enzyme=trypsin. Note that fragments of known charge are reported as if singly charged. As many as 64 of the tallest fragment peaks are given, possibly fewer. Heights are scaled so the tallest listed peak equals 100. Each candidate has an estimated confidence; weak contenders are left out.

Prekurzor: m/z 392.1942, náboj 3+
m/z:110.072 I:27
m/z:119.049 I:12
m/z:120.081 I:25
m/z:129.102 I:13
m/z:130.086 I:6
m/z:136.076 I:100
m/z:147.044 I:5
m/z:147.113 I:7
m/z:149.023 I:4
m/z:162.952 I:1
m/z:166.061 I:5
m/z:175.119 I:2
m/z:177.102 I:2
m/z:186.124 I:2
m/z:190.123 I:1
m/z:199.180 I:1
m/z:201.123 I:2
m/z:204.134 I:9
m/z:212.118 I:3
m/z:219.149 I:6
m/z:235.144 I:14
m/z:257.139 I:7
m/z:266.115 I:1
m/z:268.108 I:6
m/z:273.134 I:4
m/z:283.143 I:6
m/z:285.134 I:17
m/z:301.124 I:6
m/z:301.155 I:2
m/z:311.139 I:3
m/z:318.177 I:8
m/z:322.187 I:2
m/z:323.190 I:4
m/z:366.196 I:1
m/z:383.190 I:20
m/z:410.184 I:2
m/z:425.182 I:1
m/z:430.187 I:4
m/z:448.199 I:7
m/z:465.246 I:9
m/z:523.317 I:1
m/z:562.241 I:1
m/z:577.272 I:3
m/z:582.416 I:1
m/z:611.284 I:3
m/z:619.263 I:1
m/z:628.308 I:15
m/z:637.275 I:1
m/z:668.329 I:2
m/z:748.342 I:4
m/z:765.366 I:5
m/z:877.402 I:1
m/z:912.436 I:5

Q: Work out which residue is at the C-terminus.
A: Lysine [K].

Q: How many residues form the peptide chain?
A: Peptide length = 9 residues.

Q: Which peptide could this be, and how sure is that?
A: YVFHYFNGK, high

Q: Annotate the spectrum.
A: 110.07: imm H; 120.08: imm F; 129.10: y1-H2O; 130.09: y1-NH3; 136.08: imm Y; 147.11: y1; 186.12: y2-H2O; 204.13: y2; 235.14: a2; 257.14: internal FH-CO; 283.14: internal YF-CO; 285.13: internal FH; 311.14: internal YF; 318.18: y3; 383.19: y6++; 425.18: internal YFN; 448.20: internal FHY; 465.25: y4; 562.24: internal HYFN; 611.28: y5-NH3; 628.31: y5; 748.34: y6-NH3; 765.37: y6; 912.44: y7